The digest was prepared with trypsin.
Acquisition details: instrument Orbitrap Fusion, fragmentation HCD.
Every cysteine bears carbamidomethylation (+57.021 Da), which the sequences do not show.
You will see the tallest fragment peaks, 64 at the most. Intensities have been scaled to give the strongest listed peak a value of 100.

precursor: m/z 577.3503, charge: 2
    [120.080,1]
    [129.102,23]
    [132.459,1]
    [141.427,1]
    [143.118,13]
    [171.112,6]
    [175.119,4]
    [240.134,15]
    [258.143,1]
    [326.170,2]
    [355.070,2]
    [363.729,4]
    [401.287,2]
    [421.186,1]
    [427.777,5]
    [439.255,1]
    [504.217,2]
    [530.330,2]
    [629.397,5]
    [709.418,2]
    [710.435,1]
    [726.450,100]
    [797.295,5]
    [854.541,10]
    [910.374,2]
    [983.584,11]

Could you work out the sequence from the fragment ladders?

The precursor is at m/z 577.3503, its charge is 2+, and its neutral mass is 1152.686 Da.

In the y series, reading runs from the C-terminus and begins at water plus a proton (19.018):
y1 175.119: +156.101 = R
y3 401.287: +226.168 = perhaps L/I + L/I
y4 530.330: +129.043 = E
y5 629.397: +99.067 = V
y6 726.450: +97.053 = P
y7 854.541: +128.091 = K
y8 983.584: +129.043 = E
Gap from the last y ion to MH+: 170.11 = perhaps A + V, or G + L/I (order unknown)

Putting the steps together: (170.11 Da)EKPVE(226.168 Da)R. This is not a full sequence.

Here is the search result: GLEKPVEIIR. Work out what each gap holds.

Gap 170.11 -> GL (170.106)
Gap 226.168 -> II (226.168)
Calculated mass 1152.687 Da; observed 1152.686 Da.

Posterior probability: 0.99
Peak annotations: 175.119 y1 +R, 401.287 y3 +II, 530.330 y4 +E, 629.397 y5 +V, 726.450 y6 +P, 363.729 y6++, 854.541 y7 +K, 427.777 y7++, 983.584 y8 +E, 171.112 b2 +GL, 709.418 y6-NH3, 143.118 a2, 240.134 int(EK-H2O), 258.143 int(EK), 326.170 int(PVE), 439.255 int(PVEI)